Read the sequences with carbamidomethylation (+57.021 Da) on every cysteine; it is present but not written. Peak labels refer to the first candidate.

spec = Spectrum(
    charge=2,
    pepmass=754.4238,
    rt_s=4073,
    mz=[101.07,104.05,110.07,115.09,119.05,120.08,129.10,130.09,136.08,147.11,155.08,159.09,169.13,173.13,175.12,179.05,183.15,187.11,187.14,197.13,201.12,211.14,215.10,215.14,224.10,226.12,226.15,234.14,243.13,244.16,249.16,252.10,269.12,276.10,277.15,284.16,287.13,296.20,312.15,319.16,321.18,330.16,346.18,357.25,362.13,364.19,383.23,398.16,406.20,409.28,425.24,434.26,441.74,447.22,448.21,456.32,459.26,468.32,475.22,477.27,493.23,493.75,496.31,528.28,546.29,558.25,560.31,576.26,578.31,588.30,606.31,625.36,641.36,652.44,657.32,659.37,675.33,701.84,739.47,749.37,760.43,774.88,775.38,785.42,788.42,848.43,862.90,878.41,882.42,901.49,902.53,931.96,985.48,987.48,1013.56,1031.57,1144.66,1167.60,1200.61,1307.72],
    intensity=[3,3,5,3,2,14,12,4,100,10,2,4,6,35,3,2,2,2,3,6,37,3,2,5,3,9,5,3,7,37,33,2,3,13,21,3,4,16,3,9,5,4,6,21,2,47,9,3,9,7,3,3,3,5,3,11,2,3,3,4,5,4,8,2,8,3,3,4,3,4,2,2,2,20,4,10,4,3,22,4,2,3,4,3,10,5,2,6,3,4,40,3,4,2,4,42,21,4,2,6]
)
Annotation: 129.10 y1-H2O+ | 130.09 y1-NH3+ | 136.08 imm. Y | 147.11 y1+ | 169.13 PV-CO internal | 173.13 a2+ | 183.15 LP-CO internal | 197.13 PV internal | 201.12 b2+ | 211.14 LP internal | 215.14 LE-CO internal | 226.15 y2-H2O+ | 243.13 LE internal | 244.16 y2+ | 249.16 LY-CO internal | 277.15 LY internal | 284.16 SPV internal | 296.20 PVV internal | 346.18 b3-H2O+ | 357.25 y3+ | 364.19 b3+ | 383.23 SPVV internal | 406.20 YLE internal | 409.28 PVVL internal | 447.22 YSPV internal | 456.32 y4+ | 459.26 b4-H2O+ | 477.27 b4+ | 493.23 LEYS internal | 578.31 a5+ | 588.30 b5-H2O+ | 606.31 b5+ | 652.44 y6+ | 739.47 y7+ | 902.53 y8+ | 1013.56 y9-H2O+ | 1031.57 y9+ | 1144.66 y10+ | 1307.72 y11+
Leading candidate: SLYLEYSPVVLPK
ID confidence: 99%
Source protein: Xaa-Pro aminopeptidase 1-like (LOC116306636, A0A6P8J514); Order taken from the database: S1-L2, P8-V9

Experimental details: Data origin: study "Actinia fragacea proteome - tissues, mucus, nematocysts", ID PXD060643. The analysed material came from Actinia fragacea. Conditions of this sample: material: nematocysts; extract: SDT buffer protein extract, trypsin digest. Digestion of the proteins employed trypsin. The spectra were recorded on Q Exactive HF.